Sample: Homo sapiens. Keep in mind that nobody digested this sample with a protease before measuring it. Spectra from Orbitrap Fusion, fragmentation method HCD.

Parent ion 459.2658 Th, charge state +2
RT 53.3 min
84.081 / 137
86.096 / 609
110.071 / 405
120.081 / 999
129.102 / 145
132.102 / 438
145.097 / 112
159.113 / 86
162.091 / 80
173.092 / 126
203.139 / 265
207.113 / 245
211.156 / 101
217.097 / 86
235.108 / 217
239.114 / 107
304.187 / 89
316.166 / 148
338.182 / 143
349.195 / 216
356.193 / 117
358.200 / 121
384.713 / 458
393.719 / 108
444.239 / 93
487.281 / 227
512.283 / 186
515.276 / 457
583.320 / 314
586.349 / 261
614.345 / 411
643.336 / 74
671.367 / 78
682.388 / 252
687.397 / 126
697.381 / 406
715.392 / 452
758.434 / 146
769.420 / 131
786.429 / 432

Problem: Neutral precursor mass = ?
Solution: In daltons, 916.517, from (m/z − 1.00728) × 2.

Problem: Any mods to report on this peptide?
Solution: No reportable modification.

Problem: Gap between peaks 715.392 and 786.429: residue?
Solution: With a residue mass of 71.037, alanine (A) matches the gap of 71.037.

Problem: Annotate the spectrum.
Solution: 132.102 = y(1), 203.139 = y(2), 304.187 = y(3), 444.239 = b(4), 515.276 = b(5), 614.345 = b(6), 715.392 = b(7), 358.200 = b(7)++, 786.429 = b(8), 393.719 = b(8)++, 697.381 = b(7)-H2O, 349.195 = b(7)-H2O++, 384.713 = b(8)-H2O++, 487.281 = a(5), 586.349 = a(6), 687.397 = a(7), 758.434 = a(8), 145.097 = TA-CO internal, 173.092 = TA internal, 86.096 = imm. L/I

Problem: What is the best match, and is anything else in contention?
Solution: RVMGAVTAL
Conf.: 0.99
Probable second peptide in the scan: FSVAGVHTV, 2+, precursor 458.75. Ions: 235.108 = b(2), 356.193 = y(3), 512.283 = y(5), 583.320 = y(6), 682.388 = y(7), 769.420 = y(8)